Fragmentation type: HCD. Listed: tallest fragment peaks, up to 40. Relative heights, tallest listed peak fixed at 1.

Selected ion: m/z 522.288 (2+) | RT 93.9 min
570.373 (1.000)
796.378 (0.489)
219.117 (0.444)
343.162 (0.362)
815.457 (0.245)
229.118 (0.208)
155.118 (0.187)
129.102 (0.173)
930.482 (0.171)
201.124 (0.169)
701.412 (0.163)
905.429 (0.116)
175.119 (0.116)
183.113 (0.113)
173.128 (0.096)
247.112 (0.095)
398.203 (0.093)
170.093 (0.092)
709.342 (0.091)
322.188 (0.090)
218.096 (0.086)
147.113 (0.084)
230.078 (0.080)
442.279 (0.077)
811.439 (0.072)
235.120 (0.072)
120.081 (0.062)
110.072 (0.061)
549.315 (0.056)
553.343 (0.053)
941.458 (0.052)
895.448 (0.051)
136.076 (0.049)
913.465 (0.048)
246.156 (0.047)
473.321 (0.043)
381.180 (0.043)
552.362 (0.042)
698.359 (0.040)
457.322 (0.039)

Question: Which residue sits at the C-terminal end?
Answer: Residue: lysine (K).

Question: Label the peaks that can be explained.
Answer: {"147.113": "y1 +K", "473.321": "y4 +LRG", "570.373": "y5 +P", "701.412": "y6 +M", "815.457": "y7 +N", "930.482": "y8 +D", "229.118": "b2 +LD", "343.162": "b3 +N", "129.102": "y1-H2O", "553.343": "y5-NH3", "913.465": "y8-NH3", "201.124": "a2", "230.078": "int DN"}

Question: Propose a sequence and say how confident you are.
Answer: LDNMPLRGK [secure]

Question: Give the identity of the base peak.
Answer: The ion y5 accounts for m/z 570.373: the last 5 residues (PLRGK), charge 1+.

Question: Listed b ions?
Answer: b2 and b3.